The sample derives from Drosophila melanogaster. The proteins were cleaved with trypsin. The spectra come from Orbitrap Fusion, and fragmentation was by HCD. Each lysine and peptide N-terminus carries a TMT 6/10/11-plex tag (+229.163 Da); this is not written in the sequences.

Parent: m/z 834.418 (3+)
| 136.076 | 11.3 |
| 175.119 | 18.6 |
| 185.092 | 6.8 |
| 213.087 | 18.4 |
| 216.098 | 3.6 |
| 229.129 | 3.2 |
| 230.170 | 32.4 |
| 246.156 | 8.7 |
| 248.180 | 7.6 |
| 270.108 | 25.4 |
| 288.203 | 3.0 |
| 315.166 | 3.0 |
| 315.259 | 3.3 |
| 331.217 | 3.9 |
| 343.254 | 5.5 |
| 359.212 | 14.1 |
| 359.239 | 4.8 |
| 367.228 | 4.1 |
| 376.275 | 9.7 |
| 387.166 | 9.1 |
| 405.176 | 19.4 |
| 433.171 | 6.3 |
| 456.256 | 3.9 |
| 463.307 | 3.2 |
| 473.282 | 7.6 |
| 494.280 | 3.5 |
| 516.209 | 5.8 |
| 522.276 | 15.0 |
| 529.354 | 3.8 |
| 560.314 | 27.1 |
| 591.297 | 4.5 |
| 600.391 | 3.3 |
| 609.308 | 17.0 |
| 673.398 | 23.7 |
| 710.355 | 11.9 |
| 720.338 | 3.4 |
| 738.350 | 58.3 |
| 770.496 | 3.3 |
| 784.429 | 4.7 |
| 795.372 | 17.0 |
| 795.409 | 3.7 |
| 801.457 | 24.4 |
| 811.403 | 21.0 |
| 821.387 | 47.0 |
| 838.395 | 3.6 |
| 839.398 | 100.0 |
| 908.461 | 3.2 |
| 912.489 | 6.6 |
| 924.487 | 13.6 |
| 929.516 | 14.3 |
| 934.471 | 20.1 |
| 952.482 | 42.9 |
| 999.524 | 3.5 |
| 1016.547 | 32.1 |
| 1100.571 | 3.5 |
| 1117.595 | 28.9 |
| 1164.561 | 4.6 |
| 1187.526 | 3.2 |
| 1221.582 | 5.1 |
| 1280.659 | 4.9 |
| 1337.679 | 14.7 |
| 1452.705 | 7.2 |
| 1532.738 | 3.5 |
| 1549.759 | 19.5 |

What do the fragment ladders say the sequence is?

The precursor at m/z 834.418 with charge 3+ has a neutral mass of 2500.232 Da.

The y ions, taken from the C-terminus, build up from water plus a proton (19.018):
y1 175.119: +156.101 = R
y2 246.156: +71.037 = A
y3 359.239: +113.083 = L/I
y4 473.282: +114.043 = N
y5 560.314: +87.032 = S
y6 673.398: +113.084 = L/I
y7 801.457: +128.059 = Q
y8 929.516: +128.059 = Q
y9 1016.547: +87.031 = S
y10 1117.595: +101.048 = T
y11 1280.659: +163.064 = Y
y12 1337.679: +57.020 = G
y13 1452.705: +115.026 = D
y14 1549.759: +97.054 = P
Delta (MH+ - last y): 951.48 = a gap, left open

b ions read from the N-terminal end; the starting point is a proton (1.007):
b1 359.212: +358.205 = E with the terminal +229.16
b2 522.276: +163.064 = Y
b3 609.308: +87.032 = S
b4 738.350: +129.042 = E
b5 839.398: +101.048 = T
b6 952.482: +113.084 = L/I
b8 1164.561: +212.079 = a mass that would fit D + P
b9 1221.582: +57.021 = G

The spectrum is assigned to EYSETIPDGYTSQQLSNLAR, calculated mass 2500.228 Da. The mass differences alone cannot distinguish L from I.

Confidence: almost certain
Peaks accounted for:
y1+: 175.119
y2+: 246.156
y3+: 359.239
y4+: 473.282
y5+: 560.314
y6+: 673.398
y7+: 801.457
y8+: 929.516
y9+: 1016.547
y10+: 1117.595
y11+: 1280.659
y12+: 1337.679
y13+: 1452.705
y14+: 1549.759
b1+: 359.212
b2+: 522.276
b3+: 609.308
b4+: 738.350
b5+: 839.398
b6+: 952.482
b8+: 1164.561
b9+: 1221.582
y2-NH3+: 229.129
y4-NH3+: 456.256
y7-NH3+: 784.429
y8-NH3+: 912.489
y9-NH3+: 999.524
y10-NH3+: 1100.571
y14-NH3+: 1532.738
b3-H2O+: 591.297
b4-H2O+: 720.338
b5-H2O+: 821.387
b6-H2O+: 934.471
a1+: 331.217
a2+: 494.280
a4+: 710.355
a5+: 811.403
a6+: 924.487
int PD-CO: 185.092
int PD: 213.087
int SQ: 216.098
int PDG: 270.108
int LSN: 315.166
int PDGY: 433.171
immonium Y: 136.076
whole tag: 230.170